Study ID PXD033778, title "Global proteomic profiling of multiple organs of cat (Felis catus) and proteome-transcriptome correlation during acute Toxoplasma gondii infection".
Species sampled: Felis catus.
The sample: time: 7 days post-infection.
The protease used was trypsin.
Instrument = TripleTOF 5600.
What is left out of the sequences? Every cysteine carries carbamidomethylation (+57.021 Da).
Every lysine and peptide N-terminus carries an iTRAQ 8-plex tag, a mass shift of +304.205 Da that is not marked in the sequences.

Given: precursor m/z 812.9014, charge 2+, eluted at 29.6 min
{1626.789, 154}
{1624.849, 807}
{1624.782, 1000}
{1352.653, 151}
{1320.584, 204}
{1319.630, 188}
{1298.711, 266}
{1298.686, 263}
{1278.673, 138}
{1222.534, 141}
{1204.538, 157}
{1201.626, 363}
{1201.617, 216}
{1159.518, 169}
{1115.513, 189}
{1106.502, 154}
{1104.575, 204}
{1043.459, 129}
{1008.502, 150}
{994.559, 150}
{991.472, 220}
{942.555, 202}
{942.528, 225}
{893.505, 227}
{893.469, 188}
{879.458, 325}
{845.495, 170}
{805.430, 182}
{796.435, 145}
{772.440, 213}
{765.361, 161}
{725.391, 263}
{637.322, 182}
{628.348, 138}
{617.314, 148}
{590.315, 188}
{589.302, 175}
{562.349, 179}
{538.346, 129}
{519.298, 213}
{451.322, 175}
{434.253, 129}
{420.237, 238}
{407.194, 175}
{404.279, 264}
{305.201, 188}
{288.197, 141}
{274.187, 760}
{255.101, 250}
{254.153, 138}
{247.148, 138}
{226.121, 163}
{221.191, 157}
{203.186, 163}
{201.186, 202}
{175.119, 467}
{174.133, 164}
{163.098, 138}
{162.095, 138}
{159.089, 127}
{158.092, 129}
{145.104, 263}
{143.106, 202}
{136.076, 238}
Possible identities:
1. VDDMTAAPMDVR, probability 0.99
PTMs: only the fixed ones | Chemical formula: C60[13C]7H113N18[15N]O23S2 | Calculated monoisotopic mass: 1623.7903 Da | Error: -1.3 ppm | Cleavages seen: 7 of 11 | Protein: Replication protein A C-terminal domain-containing protein (RPA2, A0ABI7Z4X7) | Organism: Felis catus | Observed mass: 1623.788 Da | Order not fixed by the main ion series: T5-A7, P8-D10
Fragment ions: 274.187 y2 | 175.119 y1 | 404.279 b1 | 991.472 y9 | 519.298 b2 | 765.361 b4 | 1106.502 y10 | 1008.502 b7 | 617.314 y5 | 158.092 y1-NH3